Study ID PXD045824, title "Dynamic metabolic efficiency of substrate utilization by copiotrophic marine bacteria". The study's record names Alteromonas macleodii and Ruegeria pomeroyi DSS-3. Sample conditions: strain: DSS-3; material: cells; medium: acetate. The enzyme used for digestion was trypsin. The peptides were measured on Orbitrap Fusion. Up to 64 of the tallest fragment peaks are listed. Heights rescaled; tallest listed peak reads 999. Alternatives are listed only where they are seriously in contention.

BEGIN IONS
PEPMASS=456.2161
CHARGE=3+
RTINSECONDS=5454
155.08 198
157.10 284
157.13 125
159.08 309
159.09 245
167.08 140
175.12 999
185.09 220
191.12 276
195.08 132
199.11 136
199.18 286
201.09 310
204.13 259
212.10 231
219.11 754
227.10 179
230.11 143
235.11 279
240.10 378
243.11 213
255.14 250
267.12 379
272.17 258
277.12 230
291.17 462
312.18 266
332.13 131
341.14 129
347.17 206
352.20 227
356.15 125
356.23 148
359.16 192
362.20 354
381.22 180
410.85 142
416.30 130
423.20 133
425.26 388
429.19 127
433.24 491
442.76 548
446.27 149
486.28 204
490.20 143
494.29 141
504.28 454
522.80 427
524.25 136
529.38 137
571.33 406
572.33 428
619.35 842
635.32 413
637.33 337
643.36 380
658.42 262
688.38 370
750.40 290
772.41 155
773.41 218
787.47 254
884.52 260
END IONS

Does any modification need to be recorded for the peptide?
No, nothing to report.

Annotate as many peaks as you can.
b2 (159.08), y2 (204.13), b3-H2O (212.10), b3 (230.11), y3 (291.17), b4-H2O (341.14), b4 (359.16), y4 (362.20), y5 (433.24), b5 (490.20), y6 (504.28), y7 (635.32)

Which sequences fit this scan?
SAAEMLEMAAASGK (0.99)

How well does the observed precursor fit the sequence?
From the calculated m/z, 456.2162, an error of -0.3 ppm follows.

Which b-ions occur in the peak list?
b2, b3, b4 and b5.

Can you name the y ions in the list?
y2, y3, y4, y5, y6 and y7.

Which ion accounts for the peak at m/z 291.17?
m/z 291.17, ion y3, the last 3 residues (SGK), charge 1+.